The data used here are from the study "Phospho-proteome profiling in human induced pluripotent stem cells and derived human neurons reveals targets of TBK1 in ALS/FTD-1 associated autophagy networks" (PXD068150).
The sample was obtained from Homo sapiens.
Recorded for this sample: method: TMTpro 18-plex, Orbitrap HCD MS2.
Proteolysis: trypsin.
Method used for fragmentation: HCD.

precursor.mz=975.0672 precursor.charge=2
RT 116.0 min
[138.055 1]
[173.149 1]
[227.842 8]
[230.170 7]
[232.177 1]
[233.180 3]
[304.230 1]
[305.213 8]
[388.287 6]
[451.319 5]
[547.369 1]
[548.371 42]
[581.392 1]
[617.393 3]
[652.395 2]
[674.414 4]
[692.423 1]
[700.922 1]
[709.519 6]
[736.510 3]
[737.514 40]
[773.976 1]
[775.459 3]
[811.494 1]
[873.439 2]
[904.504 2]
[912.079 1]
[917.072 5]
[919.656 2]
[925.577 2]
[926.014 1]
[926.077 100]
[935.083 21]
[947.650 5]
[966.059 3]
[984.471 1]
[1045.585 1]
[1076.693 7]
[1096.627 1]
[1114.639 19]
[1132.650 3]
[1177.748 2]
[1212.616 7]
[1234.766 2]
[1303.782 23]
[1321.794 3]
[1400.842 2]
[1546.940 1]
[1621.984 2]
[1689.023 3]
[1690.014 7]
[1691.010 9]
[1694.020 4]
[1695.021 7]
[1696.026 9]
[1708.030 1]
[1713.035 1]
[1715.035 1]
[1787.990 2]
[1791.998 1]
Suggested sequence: [+304.2071]-K[+304.2071]PIETGS[+79.9663]PK[+304.2071]
Assignment confidence: firm
Not ruled out: none found
Molecular formula: C66[13C]21H149N14[15N]6O26P; Error: -0.9 ppm; Matched intensity: 70%; Backbone bonds with an ion: 7 of 8; Measured neutral mass: 1948.120 Da
Fragment annotation:
451.319  y1
548.371  y2
873.439  y5
1212.616  y8
737.514  b1
947.650  b3
1076.693  b4
1177.748  b5
1234.766  b6
617.393  y3-H3PO4
674.414  y4-H3PO4
775.459  y5-H3PO4
904.504  y6-H3PO4
984.471  y6-H2O
1114.639  y8-H3PO4
1303.782  b7-H3PO4
652.395  b7-H3PO4 2+
1400.842  b8-H3PO4
700.922  b8-H3PO4 2+
709.519  a1
919.656  a3
926.077  prec-H3PO4 2+
966.059  prec-H2O 2+
305.213  intact tag